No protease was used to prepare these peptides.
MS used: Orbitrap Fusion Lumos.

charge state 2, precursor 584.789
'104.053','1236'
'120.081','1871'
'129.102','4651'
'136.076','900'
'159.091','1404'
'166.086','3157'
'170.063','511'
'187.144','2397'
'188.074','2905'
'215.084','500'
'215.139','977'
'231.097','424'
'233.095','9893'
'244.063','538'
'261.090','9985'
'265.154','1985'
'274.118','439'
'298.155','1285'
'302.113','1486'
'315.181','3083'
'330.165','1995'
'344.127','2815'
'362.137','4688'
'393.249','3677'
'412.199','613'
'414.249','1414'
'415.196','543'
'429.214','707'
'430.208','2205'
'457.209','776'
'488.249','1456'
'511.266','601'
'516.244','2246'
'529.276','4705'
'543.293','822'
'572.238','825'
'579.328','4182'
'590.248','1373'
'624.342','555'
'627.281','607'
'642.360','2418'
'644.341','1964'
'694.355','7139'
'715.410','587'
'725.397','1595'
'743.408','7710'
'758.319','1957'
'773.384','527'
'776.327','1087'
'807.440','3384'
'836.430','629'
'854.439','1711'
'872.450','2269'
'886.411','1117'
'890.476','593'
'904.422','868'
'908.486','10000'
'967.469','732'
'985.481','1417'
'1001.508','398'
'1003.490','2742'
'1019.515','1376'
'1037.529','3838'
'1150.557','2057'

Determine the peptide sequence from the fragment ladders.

Since the precursor at m/z 584.789 has charge 2+, its neutral mass is 1167.563 Da.

y ions in order from the C-terminus, measured from water plus a proton (19.018):
y1 166.086: +147.068 = F
y2 265.154: +99.068 = V
y3 393.249: +128.095 = K
y4 579.328: +186.079 = W
y5 694.355: +115.027 = D
y6 807.440: +113.085 = L/I
y7 908.486: +101.046 = T
y8 1037.529: +129.043 = E
Going from the last y ion to the whole peptide (MH+): 131.04 = M

b ladder as read from the N-terminus, with a proton (1.007) as the base:
b2 261.090: +260.083 = perhaps E + M (order unknown)
b3 362.137: +101.047 = T
b5 590.248: +228.111 = perhaps D + L/I, or E + V, or M + P (order unknown)
b6 776.327: +186.079 = W
b7 904.422: +128.095 = K
b8 1003.490: +99.068 = V
MH+ less water exceeds the last b ion by 147.07, corresponding to F

The spectrum is assigned to METIDWKVF, calculated mass 1167.563 Da. Note that the steps do not separate L from I.

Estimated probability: 99%
Peaks accounted for:
y1: 166.086
y2: 265.154
y3: 393.249
y4: 579.328
y5: 694.355
y6: 807.440
y7: 908.486
y8: 1037.529
b2: 261.090
b3: 362.137
b5: 590.248
b6: 776.327
b7: 904.422
b8: 1003.490
y7-H2O: 890.476
y8-H2O: 1019.515
b3-H2O: 344.127
b4-H2O: 457.209
b5-H2O: 572.238
b6-H2O: 758.319
b7-H2O: 886.411
b8-H2O: 985.481
a2: 233.095
internal TI-CO: 187.144
internal TI: 215.139
internal ET: 231.097
internal DW-CO: 274.118
internal DW: 302.113
internal WK: 315.181
internal TID: 330.165
internal WKV: 414.249
internal IDW: 415.196
internal DWK: 430.208
internal TIDW: 516.244
internal DWKV: 529.276
internal IDWK: 543.293
imm(M): 104.053
imm(F): 120.081
imm(W): 159.091